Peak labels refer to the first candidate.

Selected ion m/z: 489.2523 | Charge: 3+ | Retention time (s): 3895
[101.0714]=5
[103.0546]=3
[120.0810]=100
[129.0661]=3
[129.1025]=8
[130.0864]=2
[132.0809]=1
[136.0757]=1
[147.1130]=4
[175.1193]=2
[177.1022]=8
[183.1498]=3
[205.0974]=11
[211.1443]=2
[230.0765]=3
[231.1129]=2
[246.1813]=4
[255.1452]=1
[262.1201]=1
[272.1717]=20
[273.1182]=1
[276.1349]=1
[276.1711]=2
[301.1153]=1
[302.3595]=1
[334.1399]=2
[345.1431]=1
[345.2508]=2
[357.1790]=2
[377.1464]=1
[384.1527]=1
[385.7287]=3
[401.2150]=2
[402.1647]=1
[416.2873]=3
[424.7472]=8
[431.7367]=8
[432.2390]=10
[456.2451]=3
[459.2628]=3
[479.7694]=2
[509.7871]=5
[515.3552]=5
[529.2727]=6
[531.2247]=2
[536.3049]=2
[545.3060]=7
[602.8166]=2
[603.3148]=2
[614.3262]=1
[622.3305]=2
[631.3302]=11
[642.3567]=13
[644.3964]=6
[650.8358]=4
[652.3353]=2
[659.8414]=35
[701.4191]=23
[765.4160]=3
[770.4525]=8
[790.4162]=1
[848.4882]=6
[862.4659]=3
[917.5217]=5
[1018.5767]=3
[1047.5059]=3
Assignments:
175.1193: y1 +R
272.1717: y2 +P
401.2150: y3 +E
529.2727: y4 +Q
642.3567: y5 +L
770.4525: y6 +K
385.7287: y6++
917.5217: y7 +F
459.2628: y7++
1018.5767: y8 +T
509.7871: y8++
545.3060: y9++ +A
602.8166: y10++ +D
631.3302: y11++ +G
659.8414: y12++ +G
205.0974: b2 +FG
262.1201: b3 +G
377.1464: b4 +D
255.1452: y2-NH3
536.3049: y9-H2O++
622.3305: y11-H2O++
650.8358: y12-H2O++
531.2247: b6-H2O
177.1022: a2
230.0765: internal GGD
276.1711: internal FK
301.1153: internal GGDA
345.1431: internal GDAT
101.0714: imm Q
120.0810: imm F
603.3148: y10++ M+1
Best candidate: FGGDATFKLQEPR [99%]
Explained intensity: 67% | Backbone bonds with an ion: 12 of 12 | Source protein: Protein FAM83E (FAM83E, Q2M2I3) | Residues: 449-461 | Neutral mass: 1464.735 Da
Another precursor seems to contribute: GAFGEVAVVK [z=2] - b2 129.0661, y1 147.1130, y2 246.1813, b3 276.1349, y3 345.2508, y4 416.2873, y5 515.3552, y6 644.3964, y7 701.4191, y8 848.4882

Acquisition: This sample is of Homo sapiens origin. Experimental condition: material: cultured breast cancer cells. The peptides result from digestion with trypsin. The fragmentation method was HCD.